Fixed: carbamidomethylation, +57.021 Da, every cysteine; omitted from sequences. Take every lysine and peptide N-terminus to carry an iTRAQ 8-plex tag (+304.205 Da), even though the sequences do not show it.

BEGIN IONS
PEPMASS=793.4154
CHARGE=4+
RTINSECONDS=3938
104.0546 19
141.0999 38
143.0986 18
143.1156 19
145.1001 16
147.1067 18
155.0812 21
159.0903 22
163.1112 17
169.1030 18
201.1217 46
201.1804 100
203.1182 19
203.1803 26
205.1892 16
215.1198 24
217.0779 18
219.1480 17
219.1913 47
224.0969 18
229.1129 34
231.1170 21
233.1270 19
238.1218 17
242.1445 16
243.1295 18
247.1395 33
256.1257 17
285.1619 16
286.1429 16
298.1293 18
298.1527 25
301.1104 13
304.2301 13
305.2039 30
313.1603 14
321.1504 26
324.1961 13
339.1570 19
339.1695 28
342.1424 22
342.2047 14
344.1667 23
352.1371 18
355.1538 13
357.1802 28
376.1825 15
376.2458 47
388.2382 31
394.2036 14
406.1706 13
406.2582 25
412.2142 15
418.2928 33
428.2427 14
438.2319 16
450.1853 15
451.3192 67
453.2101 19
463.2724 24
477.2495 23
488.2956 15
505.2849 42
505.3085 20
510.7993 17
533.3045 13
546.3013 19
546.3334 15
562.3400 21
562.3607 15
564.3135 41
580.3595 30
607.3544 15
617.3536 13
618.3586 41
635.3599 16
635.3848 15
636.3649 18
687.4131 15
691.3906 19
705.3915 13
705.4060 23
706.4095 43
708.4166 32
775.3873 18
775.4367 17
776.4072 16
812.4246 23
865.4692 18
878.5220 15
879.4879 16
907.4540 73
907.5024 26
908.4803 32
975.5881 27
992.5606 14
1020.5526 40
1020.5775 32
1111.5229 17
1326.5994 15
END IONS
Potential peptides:
  AELSCMDSQWTDLLAGIPAVQEK: probable, 90%
Mods: only the fixed ones; Calculated monoisotopic mass: 3169.6249 Da; Error: +2.4 ppm; Intensity explained: 18%; Measured neutral mass: 3169.632 Da
Peaks accounted for: M immonium = 104.0546, W immonium = 159.0903, b1 = 376.2458, y1 = 451.3192, y6²⁺ = 488.2956, b2 = 505.2849, y2-H2O = 562.3400, y2 = 580.3595, y3-NH3 = 691.3906, b4 = 705.4060, y3 = 708.4166, y5 = 878.5220, y6 = 975.5881, b7 = 1111.5229, b9 = 1326.5994

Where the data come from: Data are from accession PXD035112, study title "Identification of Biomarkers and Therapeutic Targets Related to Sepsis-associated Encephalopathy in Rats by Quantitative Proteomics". Taxon: Rattus norvegicus. Sample conditions: strain: Sprague-Dawley; material: whole brain tissue; time: 24 h after surgery; mixed groups: cecal ligation and puncture sepsis and sham surgery. Proteolytic enzyme: trypsin. The experiment used TripleTOF 5600 as its mass spectrometer.